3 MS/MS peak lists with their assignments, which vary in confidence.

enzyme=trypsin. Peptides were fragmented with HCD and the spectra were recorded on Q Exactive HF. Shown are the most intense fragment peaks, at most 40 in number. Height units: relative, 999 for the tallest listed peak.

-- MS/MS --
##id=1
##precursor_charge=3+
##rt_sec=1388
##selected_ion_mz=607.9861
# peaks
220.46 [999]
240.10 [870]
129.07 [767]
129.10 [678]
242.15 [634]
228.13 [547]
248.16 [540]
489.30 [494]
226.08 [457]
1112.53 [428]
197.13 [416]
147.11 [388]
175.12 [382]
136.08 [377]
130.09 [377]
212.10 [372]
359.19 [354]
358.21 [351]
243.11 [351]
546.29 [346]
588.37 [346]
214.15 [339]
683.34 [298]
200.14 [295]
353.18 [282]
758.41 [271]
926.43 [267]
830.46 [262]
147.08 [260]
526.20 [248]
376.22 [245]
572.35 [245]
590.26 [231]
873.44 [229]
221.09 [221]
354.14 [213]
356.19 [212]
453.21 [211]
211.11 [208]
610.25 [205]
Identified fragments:
- 147.11: y(1) +K
- 546.29: y(5)
- 683.34: y(6) +H
- 926.43: y(8) +DQ
- 1112.53: y(10) +SV
- 228.13: b(2) +VQ
- 356.19: b(3) +Q
- 129.10: y(1)-H2O
- 130.09: y(1)-NH3
- 211.11: b(2)-NH3
- 200.14: a(2)
Best hit: VQQLQISVDQHGDNLK
ID confidence: fairly confident
Could also be: none
PTMs: none

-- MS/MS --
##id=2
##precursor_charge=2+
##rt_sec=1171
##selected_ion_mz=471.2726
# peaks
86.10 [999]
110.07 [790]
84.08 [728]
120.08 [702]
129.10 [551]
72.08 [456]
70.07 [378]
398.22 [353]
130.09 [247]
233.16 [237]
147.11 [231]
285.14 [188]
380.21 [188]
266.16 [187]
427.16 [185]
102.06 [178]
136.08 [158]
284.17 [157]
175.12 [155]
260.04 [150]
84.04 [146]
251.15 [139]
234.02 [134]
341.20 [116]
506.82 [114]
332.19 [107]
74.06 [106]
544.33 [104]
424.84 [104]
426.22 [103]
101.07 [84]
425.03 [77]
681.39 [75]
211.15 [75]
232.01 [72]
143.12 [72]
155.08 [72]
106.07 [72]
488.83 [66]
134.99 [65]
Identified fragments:
- 147.11: y(1) +K
- 284.17: y(2) +H
- 544.33: y(4) +FL
- 681.39: y(5) +H
- 341.20: y(5)²⁺
- 398.22: b(3) +FIH
- 129.10: y(1)-H2O
- 130.09: y(1)-NH3
- 266.16: y(2)-H2O
- 380.21: b(3)-H2O
- 233.16: a(2)
- 251.15: int. IH
- 285.14: int. HF
- 84.08: immonium K-NH3
- 86.10: immonium L/I
- 110.07: immonium H
- 120.08: immonium F
Best hit: FIHFLHK
ID confidence: tentative
Could also be: none

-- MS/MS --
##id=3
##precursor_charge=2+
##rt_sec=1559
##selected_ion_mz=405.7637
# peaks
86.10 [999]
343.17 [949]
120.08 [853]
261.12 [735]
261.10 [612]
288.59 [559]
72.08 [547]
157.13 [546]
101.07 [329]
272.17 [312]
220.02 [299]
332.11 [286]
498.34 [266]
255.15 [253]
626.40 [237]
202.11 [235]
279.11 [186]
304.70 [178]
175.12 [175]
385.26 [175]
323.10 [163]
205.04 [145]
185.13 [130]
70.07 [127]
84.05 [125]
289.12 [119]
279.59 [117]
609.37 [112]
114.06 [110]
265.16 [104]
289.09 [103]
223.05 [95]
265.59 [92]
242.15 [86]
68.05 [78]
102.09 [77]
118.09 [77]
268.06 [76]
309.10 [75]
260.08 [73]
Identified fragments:
- 175.12: y(1) +R
- 272.17: y(2) +P
- 385.26: y(3) +L
- 626.40: y(6) +GLA
- 185.13: b(2) +LA
- 242.15: b(3) +G
- 255.15: y(2)-NH3
- 609.37: y(6)-NH3
- 157.13: a(2)
- 70.07: immonium P
- 86.10: immonium L/I
Best hit: LAGLALPR
ID confidence: leaning
Could also be: none